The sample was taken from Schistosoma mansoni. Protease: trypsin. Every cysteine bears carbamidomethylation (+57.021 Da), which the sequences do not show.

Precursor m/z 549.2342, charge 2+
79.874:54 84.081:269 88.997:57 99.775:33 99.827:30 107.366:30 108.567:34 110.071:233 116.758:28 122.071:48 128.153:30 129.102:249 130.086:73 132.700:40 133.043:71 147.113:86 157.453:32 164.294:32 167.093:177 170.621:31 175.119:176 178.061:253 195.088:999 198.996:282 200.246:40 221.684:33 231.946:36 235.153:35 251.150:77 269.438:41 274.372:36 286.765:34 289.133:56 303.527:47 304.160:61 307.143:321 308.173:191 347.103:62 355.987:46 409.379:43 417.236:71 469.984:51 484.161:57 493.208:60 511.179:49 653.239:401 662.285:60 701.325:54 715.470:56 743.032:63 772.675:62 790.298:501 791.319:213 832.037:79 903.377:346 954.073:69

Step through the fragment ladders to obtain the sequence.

The precursor at m/z 549.2342 with charge 2+ has a neutral mass of 1096.454 Da.

y series read C-terminus first; origin at water plus a proton (19.018):
y1 147.113: +128.095 = K
y2 307.143: +160.030 = C(+57.02)
y(n) 493.208: +186.065 = a gap, perhaps W, or A + D, or E + G
y(n) 653.239: +160.031 = C(+57.02)
y(n) 790.298: +137.059 = H
y(n) 903.377: +113.079 = L/I
Last y ion to whole peptide (MH+): 194.08 = a gap, perhaps G + H

From the N-terminus, the b series, with one proton (1.007) as its origin:
b2 195.088: +194.081 = a gap, perhaps G + H
b3 308.173: +113.085 = L/I
b(n) 662.285: +354.112 = a gap (residues unknown)
b(n) 791.319: +129.034 = E
Spacing between the final b ion and MH+ minus water: 288.13 = a gap, perhaps C(+57.02) + K

Across the two ladders, b 662.285 to the complement of y 493.208: 57.02 = G

Combined: (194.081 Da)LHCGECK. These steps give only the mass of each gap. L is written for L/I.

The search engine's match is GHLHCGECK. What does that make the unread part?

Gap 194.081 -> GH (194.080)
Its calculated mass is 1096.454 Da, and the precursor gives 1096.454.

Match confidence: 99%
Fragment assignments: {"immonium K-NH3": 84.081, "immonium H": 110.071, "y1-H2O": 129.102, "y1-NH3": 130.086, "immonium C(cam)": 133.043, "y1": 147.113, "a2": 167.093, "b2": 195.088, "int(HL)": 251.150, "y2-H2O": 289.133, "y2": 307.143, "b3": 308.173, "int(CGE)": 347.103, "int(HCGE)": 484.161, "y4": 493.208, "y5": 653.239, "b6": 662.285, "y6": 790.298, "b7": 791.319, "y7": 903.377}